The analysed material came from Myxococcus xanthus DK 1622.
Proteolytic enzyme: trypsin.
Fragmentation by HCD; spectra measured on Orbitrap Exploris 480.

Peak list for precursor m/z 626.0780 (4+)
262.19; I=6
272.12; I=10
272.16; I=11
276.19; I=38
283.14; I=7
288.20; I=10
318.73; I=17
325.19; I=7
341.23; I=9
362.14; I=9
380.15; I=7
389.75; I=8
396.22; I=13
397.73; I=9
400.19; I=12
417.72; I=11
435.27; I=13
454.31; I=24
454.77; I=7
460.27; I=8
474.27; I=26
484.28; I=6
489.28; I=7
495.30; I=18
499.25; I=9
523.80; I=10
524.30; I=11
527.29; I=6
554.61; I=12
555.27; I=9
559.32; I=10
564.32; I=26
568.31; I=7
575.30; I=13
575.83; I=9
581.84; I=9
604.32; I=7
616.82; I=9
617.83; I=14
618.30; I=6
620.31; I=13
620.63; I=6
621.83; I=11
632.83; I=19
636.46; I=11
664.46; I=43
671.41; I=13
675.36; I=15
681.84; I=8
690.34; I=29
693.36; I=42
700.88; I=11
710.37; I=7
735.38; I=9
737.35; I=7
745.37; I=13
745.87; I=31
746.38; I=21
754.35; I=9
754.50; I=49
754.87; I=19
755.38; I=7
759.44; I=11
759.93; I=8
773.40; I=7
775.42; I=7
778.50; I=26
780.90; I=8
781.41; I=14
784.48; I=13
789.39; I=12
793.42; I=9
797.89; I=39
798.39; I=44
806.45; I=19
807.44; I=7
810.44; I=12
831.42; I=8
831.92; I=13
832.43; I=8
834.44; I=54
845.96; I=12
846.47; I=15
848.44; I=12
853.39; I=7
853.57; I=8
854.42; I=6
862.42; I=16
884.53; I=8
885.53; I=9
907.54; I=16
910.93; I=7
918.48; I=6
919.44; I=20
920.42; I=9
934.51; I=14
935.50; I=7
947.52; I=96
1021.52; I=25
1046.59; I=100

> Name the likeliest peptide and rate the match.
AIRIPLNESQDDKSQIEEFIR [secure]

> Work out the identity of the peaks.
288.20 y2 | 435.27 y3 | 564.32 y4 | 693.36 y5 | 806.45 y6 | 934.51 y7 | 1021.52 y8 | 632.83 y10^2+ | 690.34 y11^2+ | 797.89 y13^2+ | 862.42 y14^2+ | 919.44 y15^2+ | 341.23 b3 | 454.31 b4 | 276.19 b5^2+ | 664.46 b6 | 778.50 b7 | 389.75 b7^2+ | 907.54 b8 | 848.44 b15^2+ | 675.36 y5-H2O | 681.84 y11-NH3^2+ | 745.37 y12-H2O^2+ | 745.87 y12-NH3^2+ | 789.39 y13-NH3^2+ | 853.39 y14-H2O^2+ | 910.93 y15-NH3^2+ | 489.28 b9-NH3^2+ | 636.46 a6 | 621.83 p-NH3^4+ | 834.44 p^3+ | 325.19 int(PLN) | 798.39 y13^2+ M+1

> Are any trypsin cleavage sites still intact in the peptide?
Cleavage did not occur after R3 and K13; the total is 2.